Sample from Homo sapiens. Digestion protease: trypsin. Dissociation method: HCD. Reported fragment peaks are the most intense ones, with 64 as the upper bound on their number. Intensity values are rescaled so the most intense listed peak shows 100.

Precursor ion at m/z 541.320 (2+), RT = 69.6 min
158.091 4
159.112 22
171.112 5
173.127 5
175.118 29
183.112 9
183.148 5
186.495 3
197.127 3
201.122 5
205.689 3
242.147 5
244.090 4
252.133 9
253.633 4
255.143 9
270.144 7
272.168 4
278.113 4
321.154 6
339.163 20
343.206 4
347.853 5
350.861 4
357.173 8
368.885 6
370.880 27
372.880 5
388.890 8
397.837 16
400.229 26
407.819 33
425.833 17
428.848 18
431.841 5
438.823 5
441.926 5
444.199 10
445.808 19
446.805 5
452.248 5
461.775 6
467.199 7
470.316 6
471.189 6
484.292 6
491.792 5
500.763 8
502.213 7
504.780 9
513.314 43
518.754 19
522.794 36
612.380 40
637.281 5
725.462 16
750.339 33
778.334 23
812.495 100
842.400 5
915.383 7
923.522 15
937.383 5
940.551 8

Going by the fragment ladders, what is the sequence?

Precursor m/z = 541.320, charge = 2+, neutral mass = 1080.625 Da.

y series, read from the C-terminus, starting from water plus a proton (19.018):
y1 175.118: +156.100 = R
y2 272.168: +97.050 = P
y3 343.206: +71.038 = A
y4 400.229: +57.023 = G
y5 513.314: +113.085 = L/I
y6 612.380: +99.066 = V
y7 725.462: +113.082 = L/I
y8 812.495: +87.033 = S
y9 940.551: +128.056 = Q
MH+ exceeds the last y ion by 141.08, corresponding to V with the terminal +42.01

b series, N-terminal end first, starting from the mass of a proton (1.007):
b(n) 270.144: +269.137 = a gap that this step does not resolve
b(n) 357.173: +87.029 = S

The spectrum matches [Acetyl]-VQSLVLGAPR, whose calculated mass is 1080.629 Da. The mass differences alone cannot distinguish L from I.

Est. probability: 0.99
Ions assigned: 812.50 -> y8, 513.31 -> y5, 612.38 -> y6, 175.12 -> y1, 400.23 -> y4, 339.16 -> b3-H2O, 725.46 -> y7, 923.52 -> y9-NH3, 255.14 -> y2-NH3, 252.13 -> b2-H2O, 183.11 -> int SL-H2O, 357.17 -> b3, 940.55 -> y9, 270.14 -> b2, 461.78 -> y9-H2O^2+, 242.15 -> a2, 173.13 -> int SL-CO, 452.25 -> b4-H2O, 201.12 -> int SL, 171.11 -> int LG, 158.09 -> y1-NH3, 343.21 -> y3, 272.17 -> y2